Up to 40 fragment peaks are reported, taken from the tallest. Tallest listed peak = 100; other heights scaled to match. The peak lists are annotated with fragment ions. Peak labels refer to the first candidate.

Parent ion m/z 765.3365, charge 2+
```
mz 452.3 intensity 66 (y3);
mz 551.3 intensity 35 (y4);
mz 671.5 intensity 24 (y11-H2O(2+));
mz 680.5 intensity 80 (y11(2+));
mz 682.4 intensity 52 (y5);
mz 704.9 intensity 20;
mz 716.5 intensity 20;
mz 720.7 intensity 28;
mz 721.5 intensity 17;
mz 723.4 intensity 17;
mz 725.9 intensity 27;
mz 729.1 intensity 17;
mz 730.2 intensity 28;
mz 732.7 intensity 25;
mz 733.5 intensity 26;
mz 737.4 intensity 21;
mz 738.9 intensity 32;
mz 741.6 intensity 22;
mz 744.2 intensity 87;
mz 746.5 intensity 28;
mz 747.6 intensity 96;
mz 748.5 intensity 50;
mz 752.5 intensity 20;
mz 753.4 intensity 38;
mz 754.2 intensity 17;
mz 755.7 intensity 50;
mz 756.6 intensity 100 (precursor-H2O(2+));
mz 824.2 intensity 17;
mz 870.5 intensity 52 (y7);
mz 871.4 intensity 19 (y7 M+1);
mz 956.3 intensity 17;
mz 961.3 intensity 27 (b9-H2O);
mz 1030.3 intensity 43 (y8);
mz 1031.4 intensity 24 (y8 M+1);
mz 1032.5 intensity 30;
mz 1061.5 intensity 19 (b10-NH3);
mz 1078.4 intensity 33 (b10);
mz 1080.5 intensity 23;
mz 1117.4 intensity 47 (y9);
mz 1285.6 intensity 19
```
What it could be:
  GINQSC[Carbamidomethyl]GMMVNYR (99%)
PTMs: carbamidomethylation on C6 | Molecular formula: C61H100N20O20S3 | Mass error: -0.0 ppm | Backbone bonds with an ion: 7 of 12

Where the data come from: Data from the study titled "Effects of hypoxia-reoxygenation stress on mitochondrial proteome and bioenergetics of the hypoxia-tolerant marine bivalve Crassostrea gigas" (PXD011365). This one is from Magallana gigas. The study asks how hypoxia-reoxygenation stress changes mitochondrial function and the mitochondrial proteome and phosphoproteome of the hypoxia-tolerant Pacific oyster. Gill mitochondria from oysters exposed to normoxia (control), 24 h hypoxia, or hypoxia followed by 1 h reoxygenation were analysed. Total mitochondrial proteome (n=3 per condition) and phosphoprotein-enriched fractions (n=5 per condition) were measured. Recorded for this sample: material: gill mitochondria; extract: phosphoprotein-enriched mitochondrial proteins. The enzyme used for digestion was trypsin. Fragments were measured at unit resolution, so match them within 0.5 m/z.